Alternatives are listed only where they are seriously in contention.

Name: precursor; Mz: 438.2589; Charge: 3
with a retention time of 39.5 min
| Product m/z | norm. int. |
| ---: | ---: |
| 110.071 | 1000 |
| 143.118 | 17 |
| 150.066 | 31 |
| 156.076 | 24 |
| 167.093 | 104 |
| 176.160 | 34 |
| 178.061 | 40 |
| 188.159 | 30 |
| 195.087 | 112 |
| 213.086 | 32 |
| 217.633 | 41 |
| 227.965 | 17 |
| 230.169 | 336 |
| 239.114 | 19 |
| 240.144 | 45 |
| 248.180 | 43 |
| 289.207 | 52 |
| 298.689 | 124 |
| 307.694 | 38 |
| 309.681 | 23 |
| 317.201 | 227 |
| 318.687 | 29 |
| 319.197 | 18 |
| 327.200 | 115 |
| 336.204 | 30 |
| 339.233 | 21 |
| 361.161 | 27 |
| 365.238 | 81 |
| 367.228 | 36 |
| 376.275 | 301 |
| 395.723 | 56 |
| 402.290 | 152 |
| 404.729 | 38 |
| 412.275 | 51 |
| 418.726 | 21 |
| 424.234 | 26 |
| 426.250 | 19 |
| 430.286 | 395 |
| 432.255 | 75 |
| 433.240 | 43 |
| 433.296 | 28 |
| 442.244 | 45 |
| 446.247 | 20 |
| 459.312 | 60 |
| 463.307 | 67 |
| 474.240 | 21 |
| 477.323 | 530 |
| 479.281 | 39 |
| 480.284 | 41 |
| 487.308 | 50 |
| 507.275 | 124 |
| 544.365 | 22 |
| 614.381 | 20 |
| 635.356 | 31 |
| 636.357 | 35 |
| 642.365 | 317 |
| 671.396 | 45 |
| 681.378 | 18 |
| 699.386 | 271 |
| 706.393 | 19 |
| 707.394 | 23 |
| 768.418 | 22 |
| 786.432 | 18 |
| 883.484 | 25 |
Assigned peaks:
110.071	imm. H
167.093	internal GH-CO
195.087	internal GH
213.086	internal PD
230.169	cleaved tag
239.114	internal HT
289.207	a1+
298.689	y3-H2O++
307.694	y3++
317.201	b1+
327.200	y4-H2O++
336.204	y4++
376.275	y1+
402.290	a2+
412.275	b2-H2O+
418.726	b6++
430.286	b2+
432.255	precursor-H2O+++
433.240	y6-H2O++
442.244	y6++
459.312	y2-H2O+
477.323	y2+
614.381	y3+
642.365	b4+
671.396	y4+
681.378	b5-H2O+
699.386	b5+
768.418	y5-H2O+
786.432	y5+
883.484	y6+
Best hit: [TMT6plex]-SIPDGHTK[TMT6plex], 99%
Calculated mass: 1311.7552 Da
Intensity explained: 79%
Bond coverage: 7 of 7
Stretches of unproven order: none

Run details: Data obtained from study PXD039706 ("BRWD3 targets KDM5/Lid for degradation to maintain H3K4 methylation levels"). The sample analysed here came from Drosophila melanogaster. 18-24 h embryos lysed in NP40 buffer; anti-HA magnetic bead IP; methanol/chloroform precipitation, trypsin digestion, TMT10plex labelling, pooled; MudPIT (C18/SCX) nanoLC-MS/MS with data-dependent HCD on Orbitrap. Sample details: material: embryos; time: 18-24 h after egg laying; extract: anti-HA immunoprecipitation; mixed conditions: BRWD3-HA IP and Oregon-R control IP, 3 replicates each. The proteins were cleaved with trypsin. Run on Orbitrap Fusion, fragmented with HCD.